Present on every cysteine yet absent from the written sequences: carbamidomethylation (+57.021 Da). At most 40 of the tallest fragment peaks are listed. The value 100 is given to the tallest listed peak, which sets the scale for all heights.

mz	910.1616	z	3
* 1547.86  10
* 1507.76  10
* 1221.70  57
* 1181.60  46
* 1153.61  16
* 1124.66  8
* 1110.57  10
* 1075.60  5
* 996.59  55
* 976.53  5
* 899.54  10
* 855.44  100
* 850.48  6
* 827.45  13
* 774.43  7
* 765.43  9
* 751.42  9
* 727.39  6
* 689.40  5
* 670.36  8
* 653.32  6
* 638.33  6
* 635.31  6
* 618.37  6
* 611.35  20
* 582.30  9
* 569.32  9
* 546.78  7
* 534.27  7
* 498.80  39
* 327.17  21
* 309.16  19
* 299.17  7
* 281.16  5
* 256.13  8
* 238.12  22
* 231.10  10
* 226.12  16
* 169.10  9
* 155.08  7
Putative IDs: {"RGAAAAATGQPGTAPAGTPGAPPLAGMAIVK": "high"}
Protein match: Transcription intermediary factor 1-beta (TRIM28, Q13263) | Position in protein: 524-554 | Species: Homo sapiens | Neutral mass: 2727.463 Da | Residues whose order the peaks leave open: R1-A7, P11-T13, P15-T18, G20-A21, P23-L24, G26-K31
Labelled peaks:
m/z 155.08: internal PG
m/z 169.10: internal AP
m/z 226.12: internal QP
m/z 238.12: internal PGT-H2O
m/z 256.13: internal PGT
m/z 327.17: internal PGTA
m/z 498.80: y10++
m/z 546.78: b13-H2O++
m/z 569.32: b7+
m/z 582.30: b14-H2O++
m/z 611.35: y13++
m/z 618.37: y6+
m/z 670.36: b8+
m/z 689.40: y7+
m/z 727.39: b9+
m/z 765.43: y17-H2O++
m/z 774.43: y17++
m/z 827.45: a10+
m/z 855.44: b10+
m/z 899.54: y9+
m/z 996.59: y10+
m/z 1110.57: b13+
m/z 1124.66: y12+
m/z 1153.61: a14+
m/z 1181.60: b14+
m/z 1221.70: y13+
m/z 1507.76: b18+
m/z 1547.86: y17+

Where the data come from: The biological material was derived from Homo sapiens. Fragmentation type: HCD.